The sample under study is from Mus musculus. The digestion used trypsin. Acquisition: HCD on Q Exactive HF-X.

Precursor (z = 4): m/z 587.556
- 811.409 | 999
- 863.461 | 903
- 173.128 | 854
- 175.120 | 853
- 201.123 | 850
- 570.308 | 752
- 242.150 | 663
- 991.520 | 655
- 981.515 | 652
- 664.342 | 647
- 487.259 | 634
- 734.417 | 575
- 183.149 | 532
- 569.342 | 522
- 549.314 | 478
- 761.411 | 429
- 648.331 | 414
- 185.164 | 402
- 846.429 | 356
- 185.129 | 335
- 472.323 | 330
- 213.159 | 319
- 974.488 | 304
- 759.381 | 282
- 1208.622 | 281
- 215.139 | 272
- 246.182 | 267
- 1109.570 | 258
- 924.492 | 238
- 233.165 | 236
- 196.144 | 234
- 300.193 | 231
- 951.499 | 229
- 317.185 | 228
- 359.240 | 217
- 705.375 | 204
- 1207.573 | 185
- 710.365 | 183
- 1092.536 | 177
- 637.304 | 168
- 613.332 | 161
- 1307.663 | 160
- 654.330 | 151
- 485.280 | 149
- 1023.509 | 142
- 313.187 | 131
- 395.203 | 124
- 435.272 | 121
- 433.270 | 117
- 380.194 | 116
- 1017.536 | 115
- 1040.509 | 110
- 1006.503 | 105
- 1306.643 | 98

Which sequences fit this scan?
VTTSAGEHEKVVQGLFDNFLR
Confidence: very strong
Other candidates: none close

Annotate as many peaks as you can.
y6 811.409
a2 173.128
y1 175.120
b2 201.123
y8 981.515
y5 664.342
y4 549.314
y9 1109.570
y7 924.492
y9-NH3 1092.536
y18++ 1023.509
internal HEK 395.203
y3 435.272
b10 1040.509